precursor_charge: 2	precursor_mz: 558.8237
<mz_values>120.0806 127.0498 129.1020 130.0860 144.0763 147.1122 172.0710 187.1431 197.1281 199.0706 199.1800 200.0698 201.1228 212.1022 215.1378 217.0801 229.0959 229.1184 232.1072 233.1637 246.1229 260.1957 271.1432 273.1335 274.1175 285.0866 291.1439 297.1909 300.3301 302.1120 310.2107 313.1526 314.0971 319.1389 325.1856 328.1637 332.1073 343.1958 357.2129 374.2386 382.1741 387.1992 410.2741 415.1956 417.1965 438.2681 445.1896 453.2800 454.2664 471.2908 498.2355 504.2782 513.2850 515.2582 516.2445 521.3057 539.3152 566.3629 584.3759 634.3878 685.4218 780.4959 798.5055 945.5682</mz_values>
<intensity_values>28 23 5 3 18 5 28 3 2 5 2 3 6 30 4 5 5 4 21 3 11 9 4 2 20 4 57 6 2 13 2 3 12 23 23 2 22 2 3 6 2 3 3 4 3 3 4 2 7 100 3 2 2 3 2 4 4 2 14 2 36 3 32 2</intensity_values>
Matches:
* [Carbamidomethyl]-NFLTLPNIK, 0.80
Observed mass: 1115.633 Da
Annotated peaks: 120.0806 [imm. F]; 129.1020 [y1-18]; 130.0860 [y1-17]; 144.0763 [a1]; 147.1122 [y1]; 172.0710 [b1]; 187.1431 [internal LT-28]; 197.1281 [internal LT-18]; 212.1022 [internal PN]; 215.1378 [internal LT]; 260.1957 [y2]; 291.1439 [a2]; 302.1120 [b2-17]; 319.1389 [b2]; 325.1856 [internal LPN]; 357.2129 [y3-17]; 374.2386 [y3]; 415.1956 [b3-17]; 438.2681 [internal LPNI]; 453.2800 [y4-18]; 454.2664 [y4-17]; 471.2908 [y4]; 515.2582 [b4-18]; 516.2445 [b4-17]; 584.3759 [y5]; 685.4218 [y6]; 780.4959 [y7-18]; 798.5055 [y7]; 945.5682 [y8]

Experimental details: Organism: Arabidopsis thaliana. Experimental condition: material: anthers; time: flower stage 12-15; extract: immunoprecipitate. Digested with trypsin. Measured on LTQ (HCD).